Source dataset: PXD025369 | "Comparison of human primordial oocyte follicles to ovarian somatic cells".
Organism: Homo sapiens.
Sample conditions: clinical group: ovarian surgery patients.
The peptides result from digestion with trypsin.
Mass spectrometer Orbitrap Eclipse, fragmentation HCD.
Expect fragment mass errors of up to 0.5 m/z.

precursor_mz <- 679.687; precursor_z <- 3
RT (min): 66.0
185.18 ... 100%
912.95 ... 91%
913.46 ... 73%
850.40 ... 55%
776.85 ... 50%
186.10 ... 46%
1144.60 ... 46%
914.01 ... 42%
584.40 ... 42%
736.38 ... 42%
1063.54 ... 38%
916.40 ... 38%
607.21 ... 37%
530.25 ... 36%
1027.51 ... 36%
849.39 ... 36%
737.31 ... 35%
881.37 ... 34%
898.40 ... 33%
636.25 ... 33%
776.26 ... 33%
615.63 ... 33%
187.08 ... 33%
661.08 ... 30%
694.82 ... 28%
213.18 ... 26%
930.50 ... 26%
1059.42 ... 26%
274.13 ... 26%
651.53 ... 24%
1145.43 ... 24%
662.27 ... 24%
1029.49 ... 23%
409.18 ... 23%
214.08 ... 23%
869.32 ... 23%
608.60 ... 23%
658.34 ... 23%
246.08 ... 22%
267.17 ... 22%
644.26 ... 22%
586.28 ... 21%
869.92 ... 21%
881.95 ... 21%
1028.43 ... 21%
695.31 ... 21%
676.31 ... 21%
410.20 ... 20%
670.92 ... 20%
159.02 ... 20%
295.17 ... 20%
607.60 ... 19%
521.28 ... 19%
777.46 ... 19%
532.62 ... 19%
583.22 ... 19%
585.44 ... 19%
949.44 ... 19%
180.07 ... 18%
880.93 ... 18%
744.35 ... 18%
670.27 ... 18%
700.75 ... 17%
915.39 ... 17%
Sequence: LVSWYTLM[+15.9949]EGQEPIARK, almost certain, 99%
Calculated monoisotopic mass: 2036.0401 Da
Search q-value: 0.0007
Protein match: Ubiquitin carboxyl-terminal hydrolase 15 (USP15, Q9Y4E8)
Position in protein: 100-116
Organism: Homo sapiens
Stretches of unproven order: L1-V2, L7-M8, G10-E12, P13-K17
Peaks accounted for: 584.40 y5+; 898.40 y8+; 1027.51 y9+; 644.26 y11++; 694.82 y12++; 776.85 y13++; 869.32 y14++; 912.95 y15++; 213.18 b2+; 185.18 a2+; 159.02 imm(W); 585.44 y5+ 13C; 1028.43 y9+ 13C